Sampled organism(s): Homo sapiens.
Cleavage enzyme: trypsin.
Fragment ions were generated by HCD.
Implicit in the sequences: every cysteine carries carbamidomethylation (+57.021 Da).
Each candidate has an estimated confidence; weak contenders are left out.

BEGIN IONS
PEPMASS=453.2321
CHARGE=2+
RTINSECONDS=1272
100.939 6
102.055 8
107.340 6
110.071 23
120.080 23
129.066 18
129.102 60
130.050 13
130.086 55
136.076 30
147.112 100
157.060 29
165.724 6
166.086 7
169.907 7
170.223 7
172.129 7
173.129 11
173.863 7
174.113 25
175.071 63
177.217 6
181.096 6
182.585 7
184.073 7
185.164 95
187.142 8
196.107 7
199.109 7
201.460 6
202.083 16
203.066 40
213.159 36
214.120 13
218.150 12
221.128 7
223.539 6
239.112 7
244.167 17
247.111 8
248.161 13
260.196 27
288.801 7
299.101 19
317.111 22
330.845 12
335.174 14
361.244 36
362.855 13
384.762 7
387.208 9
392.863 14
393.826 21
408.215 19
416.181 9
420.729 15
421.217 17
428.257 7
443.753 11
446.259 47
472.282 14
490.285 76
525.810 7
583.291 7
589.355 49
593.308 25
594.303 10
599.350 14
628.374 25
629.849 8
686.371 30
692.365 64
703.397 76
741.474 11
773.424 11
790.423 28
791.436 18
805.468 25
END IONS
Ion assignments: 147.112 -> y1, 260.196 -> y2, 361.244 -> y3, 490.285 -> y4, 589.355 -> y5, 703.397 -> y6, 790.423 -> y7, 203.066 -> b2, 317.111 -> b3, 416.181 -> b4, 129.102 -> y1-H2O, 130.086 -> y1-NH3, 686.371 -> y6-NH3, 387.208 -> y7-NH3²⁺, 299.101 -> b3-H2O, 175.071 -> a2, 102.055 -> Imm-E
Proposed sequence: N(+0.98)SNVETLK [98%]
Mods: deamidation on N1
Precursor mass error: -0.6 ppm
Intensity explained: 42%
Cleavages seen: 7 of 7
Source protein: DNA repair protein RAD50 (RAD50, Q92878)
Residues: 494-501
Organism: Homo sapiens
Residues whose order the peaks leave open: none